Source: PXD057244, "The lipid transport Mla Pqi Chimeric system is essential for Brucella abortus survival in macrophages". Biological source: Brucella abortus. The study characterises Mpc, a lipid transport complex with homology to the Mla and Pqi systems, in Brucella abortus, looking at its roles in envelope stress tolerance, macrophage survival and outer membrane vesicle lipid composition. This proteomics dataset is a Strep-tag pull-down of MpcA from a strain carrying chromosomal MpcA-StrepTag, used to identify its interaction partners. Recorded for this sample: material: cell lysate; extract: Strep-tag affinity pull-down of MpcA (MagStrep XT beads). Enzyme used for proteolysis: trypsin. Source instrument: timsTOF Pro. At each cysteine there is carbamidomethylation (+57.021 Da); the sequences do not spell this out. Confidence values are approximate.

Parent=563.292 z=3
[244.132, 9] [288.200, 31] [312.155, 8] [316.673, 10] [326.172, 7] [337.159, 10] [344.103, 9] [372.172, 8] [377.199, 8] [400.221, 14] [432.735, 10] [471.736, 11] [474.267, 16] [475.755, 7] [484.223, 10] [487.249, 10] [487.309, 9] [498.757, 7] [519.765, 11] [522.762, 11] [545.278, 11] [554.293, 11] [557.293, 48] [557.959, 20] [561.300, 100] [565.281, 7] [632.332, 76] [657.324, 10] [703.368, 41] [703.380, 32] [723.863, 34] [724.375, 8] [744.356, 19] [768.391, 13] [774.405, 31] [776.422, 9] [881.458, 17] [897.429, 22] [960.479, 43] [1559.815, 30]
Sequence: QLSGDKVGEAAASGELR
Probability: 99%
Mods: none
Elemental formula: C69H118N22O27
Calculated monoisotopic mass: 1686.8537 Da
Share of listed intensity explained: 68%
Backbone bonds with an ion: 9 of 16
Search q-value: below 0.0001
Neutral mass: 1686.854 Da
Residues the ladder does not order: S3-V7, G8-E9, G14-E15, L16-R17
Annotation:
288.20 y2
474.27 y4
561.30 y5
632.33 y6
316.67 y6^2+
703.37 y7
774.41 y8
960.48 y10
723.86 y15^2+
1559.82 y16
400.22 y3-NH3
471.74 y10-H2O^2+
312.16 b3-NH3
768.39 b8-NH3
897.43 b9-NH3
519.77 b11-H2O^2+
557.29 parent-H2O^3+